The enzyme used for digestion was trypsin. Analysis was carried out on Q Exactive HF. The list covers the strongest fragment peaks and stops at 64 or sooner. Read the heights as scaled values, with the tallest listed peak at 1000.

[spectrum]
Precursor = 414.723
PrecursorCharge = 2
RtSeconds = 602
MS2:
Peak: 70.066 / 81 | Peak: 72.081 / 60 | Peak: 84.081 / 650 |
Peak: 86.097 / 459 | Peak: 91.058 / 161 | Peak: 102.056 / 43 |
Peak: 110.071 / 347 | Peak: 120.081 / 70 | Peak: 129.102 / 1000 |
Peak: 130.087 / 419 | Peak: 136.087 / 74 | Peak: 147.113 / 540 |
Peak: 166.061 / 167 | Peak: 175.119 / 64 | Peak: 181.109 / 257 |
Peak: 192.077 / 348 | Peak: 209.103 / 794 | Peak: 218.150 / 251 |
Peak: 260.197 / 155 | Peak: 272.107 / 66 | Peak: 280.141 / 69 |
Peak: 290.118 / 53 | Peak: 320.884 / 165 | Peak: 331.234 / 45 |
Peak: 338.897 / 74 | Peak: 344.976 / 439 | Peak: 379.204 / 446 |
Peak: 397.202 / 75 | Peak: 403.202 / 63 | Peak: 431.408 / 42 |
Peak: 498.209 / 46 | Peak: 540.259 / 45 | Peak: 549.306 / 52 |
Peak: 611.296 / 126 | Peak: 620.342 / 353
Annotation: {"147.11": "y1", "218.15": "y2", "331.23": "y3", "549.31": "y5", "620.34": "y6", "379.20": "y7^2+", "209.10": "b2", "280.14": "b3", "498.21": "b5", "611.30": "b6", "129.10": "y1-H2O", "130.09": "y1-NH3", "181.11": "a2", "272.11": "int ASM-H2O", "290.12": "int ASM", "403.20": "int ASML", "84.08": "imm. K-NH3", "86.10": "imm. L/I", "110.07": "imm. H"}
Suggested sequence: AHASMLAK - very high, 99%
Modified residues: none
Molecular formula: C35H61N11O10S
Calculated mass: 827.4324 Da
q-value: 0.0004
Neutral mass: 827.431 Da
Order not fixed by the main ion series: S4-M5